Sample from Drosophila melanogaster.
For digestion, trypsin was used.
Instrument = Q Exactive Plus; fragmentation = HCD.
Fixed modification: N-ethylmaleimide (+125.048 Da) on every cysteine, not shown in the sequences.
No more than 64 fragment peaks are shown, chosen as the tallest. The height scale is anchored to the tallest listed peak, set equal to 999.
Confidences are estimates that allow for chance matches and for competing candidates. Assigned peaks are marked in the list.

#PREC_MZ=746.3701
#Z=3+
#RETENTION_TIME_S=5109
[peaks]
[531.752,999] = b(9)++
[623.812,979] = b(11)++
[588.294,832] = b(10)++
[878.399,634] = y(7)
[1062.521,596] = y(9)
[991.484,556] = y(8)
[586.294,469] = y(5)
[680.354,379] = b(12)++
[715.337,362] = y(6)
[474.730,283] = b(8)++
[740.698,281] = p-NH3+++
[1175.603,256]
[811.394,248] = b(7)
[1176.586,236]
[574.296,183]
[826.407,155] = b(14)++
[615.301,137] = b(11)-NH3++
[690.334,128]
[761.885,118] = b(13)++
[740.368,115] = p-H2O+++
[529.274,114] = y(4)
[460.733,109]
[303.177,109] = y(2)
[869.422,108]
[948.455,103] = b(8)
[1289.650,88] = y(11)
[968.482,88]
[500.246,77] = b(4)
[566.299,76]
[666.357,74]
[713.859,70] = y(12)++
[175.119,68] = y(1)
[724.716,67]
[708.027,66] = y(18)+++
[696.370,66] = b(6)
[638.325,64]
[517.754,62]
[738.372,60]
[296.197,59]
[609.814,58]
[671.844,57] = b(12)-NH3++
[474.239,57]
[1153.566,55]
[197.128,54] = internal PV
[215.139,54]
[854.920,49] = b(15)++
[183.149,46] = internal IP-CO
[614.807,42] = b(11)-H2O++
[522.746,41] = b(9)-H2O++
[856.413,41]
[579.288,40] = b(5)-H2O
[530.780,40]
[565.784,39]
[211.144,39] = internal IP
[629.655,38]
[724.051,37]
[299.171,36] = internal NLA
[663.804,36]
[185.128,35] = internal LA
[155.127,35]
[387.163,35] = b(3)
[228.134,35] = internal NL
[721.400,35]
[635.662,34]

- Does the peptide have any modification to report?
  Negative.

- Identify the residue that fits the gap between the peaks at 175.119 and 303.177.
  The spacing of 128.058 matches glutamine (Q), whose residue mass is 128.059.

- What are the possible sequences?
  #1 DDRIPVDHNLALYEGPEQR, probability 99%